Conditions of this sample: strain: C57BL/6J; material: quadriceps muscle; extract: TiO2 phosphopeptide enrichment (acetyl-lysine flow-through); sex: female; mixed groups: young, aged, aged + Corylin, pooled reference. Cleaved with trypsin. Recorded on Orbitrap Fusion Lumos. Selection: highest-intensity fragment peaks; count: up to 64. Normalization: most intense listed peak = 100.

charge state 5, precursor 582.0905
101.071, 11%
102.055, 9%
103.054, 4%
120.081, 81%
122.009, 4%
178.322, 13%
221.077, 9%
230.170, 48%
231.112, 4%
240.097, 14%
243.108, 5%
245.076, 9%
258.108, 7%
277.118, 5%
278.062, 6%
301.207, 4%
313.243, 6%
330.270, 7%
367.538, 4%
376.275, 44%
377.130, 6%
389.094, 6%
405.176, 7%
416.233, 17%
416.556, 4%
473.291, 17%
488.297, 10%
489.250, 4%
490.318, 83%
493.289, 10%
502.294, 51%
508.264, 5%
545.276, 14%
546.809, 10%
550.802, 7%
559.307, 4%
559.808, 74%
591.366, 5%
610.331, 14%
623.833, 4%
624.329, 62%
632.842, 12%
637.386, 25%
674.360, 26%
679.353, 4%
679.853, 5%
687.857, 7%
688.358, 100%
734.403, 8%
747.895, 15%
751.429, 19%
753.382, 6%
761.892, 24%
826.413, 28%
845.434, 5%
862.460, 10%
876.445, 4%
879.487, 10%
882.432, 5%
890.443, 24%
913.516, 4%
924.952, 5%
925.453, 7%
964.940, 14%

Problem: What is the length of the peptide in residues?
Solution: It contains 18 residues.

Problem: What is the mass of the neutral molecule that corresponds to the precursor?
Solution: 2905.416 Da, found by subtracting 1.00728 from the m/z and multiplying the difference by 5.

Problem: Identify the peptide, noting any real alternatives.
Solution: [+229.1629]-ADETK[+229.1629]DEQFEQC[+45.9877]VQNFNK[+229.1629]
ID confidence: high, 99%

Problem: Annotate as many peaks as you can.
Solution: 101.071 (imm. Q), 102.055 (imm. E), 120.081 (imm. F), 230.170 (cleaved tag), 240.097 (int(EQ-H2O)), 243.108 (int(QN)), 245.076 (int(DE)), 258.108 (int(EQ)), 277.118 (int(FE)), 278.062 (int(QC[+45.9877])), 301.207 (b(1)), 376.275 (y(1)), 377.130 (int(QC[+45.9877]V)), 405.176 (int(EQF)), 416.233 (b(2)), 473.291 (y(2)-NH3), 490.318 (y(2)), 493.289 (b(5)-H2O^2), 502.294 (b(5)^2), 545.276 (b(3)), 550.802 (b(6)-H2O^2), 559.808 (b(6)^2), 624.329 (b(7)^2), 637.386 (y(3)), 679.353 (b(8)-H2O^2), 679.853 (b(8)-H2O^2 isotope), 688.358 (b(8)^2), 734.403 (y(4)-NH3), 751.429 (y(4)), 753.382 (b(9)-NH3^2), 761.892 (b(9)^2), 826.413 (b(10)^2), 862.460 (y(5)-NH3), 879.487 (y(5)), 890.443 (b(11)^2), 964.940 (b(12)^2)

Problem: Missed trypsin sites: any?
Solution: Number missed: 1, directly after K5.

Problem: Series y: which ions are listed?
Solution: y1, y2, y3, y4 and y5.